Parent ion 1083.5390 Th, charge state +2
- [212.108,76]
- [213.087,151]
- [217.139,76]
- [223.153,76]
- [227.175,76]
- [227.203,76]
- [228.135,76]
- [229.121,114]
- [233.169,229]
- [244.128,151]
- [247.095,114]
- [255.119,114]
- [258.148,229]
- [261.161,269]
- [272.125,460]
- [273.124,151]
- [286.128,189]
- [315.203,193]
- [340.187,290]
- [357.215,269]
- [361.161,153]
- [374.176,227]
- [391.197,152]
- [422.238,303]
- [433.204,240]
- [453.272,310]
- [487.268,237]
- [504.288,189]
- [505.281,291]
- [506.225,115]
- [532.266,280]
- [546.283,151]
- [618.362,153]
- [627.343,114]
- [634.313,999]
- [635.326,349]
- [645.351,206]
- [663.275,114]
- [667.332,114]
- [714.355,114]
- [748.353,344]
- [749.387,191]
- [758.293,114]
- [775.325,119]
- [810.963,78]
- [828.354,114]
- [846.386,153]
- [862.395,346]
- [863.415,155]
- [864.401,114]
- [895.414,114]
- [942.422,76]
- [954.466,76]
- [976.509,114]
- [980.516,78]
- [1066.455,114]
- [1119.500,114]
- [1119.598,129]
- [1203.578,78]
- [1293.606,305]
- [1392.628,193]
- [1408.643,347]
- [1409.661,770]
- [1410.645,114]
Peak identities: y3 +FQK 422.238, y5 +PD 634.313, y6 +N 748.353, y7 +N 862.395, y12 1293.606, y13 +D 1408.643, b3 +GDV 272.125, b5 +LF 532.266, b6 +L 645.351, y2-NH3 258.148, b6-H2O 627.343, a3 244.128
Interpretation: GDVLFLIDSSGSINNPDFQK (90%)
PTMs: none
Elemental formula: C96H148N24O33
Mass error: -0.3 ppm
Matched intensity: 33%
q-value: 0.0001
Precursor neutral mass: 2165.063 Da
Residues the ladder does not order: G1-V3, L4-F5, S9-I13, P16-D17, F18-K20

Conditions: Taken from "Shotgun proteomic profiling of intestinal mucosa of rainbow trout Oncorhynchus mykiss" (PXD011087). The sample was obtained from Oncorhynchus mykiss. Sample details: material: posterior intestinal mucosa; treatment: Yersinia ruckeri biotype 1 (CSF007-82) bath exposure; time: 3 days post exposure; extract: FASP tryptic digest. Digest: trypsin. The instrument was TripleTOF 5600.